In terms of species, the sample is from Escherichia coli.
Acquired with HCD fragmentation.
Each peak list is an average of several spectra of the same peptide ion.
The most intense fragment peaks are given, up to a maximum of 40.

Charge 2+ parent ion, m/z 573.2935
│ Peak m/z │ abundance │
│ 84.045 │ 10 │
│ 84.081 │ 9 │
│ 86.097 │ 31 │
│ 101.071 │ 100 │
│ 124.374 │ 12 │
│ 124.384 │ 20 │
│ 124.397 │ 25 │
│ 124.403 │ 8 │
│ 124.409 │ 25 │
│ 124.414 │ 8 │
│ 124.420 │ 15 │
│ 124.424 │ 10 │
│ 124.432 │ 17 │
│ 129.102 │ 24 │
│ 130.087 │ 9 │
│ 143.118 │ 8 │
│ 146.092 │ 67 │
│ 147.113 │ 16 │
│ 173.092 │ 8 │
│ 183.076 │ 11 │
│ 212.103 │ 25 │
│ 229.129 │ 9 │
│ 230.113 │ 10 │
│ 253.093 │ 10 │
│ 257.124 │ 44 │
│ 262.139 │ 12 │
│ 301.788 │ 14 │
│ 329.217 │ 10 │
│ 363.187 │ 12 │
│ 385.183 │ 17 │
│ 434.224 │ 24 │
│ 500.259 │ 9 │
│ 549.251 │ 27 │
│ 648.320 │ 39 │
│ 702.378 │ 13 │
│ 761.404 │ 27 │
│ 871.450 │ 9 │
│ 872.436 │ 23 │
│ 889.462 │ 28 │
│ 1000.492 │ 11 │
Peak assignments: 147.113 (y1), 262.139 (y2), 363.187 (y3), 434.224 (y4), 549.251 (y5), 648.320 (y6), 761.404 (y7), 889.462 (y8), 257.124 (b2), 385.183 (b3), 129.102 (y1-H2O), 130.087 (y1-NH3), 871.450 (y8-H2O), 872.436 (y8-NH3), 1000.492 (y9-NH3), 500.259 (y9-H2O^2), 101.071 (a1), 229.129 (a2), 173.092 (int AT), 84.045 (imm Q-NH3), 84.081 (imm K-NH3), 86.097 (imm L/I)
Suggested sequence: [+57.0215]-AQQIVDATDK
How sure: 99%
Modifications: carbamidomethylation on the N-terminus
Theoretical neutral mass: 1144.5724 Da
Backbone bonds with an ion: 8 of 9
Protein's organism: Escherichia coli
Residues whose order the peaks leave open: A1-Q2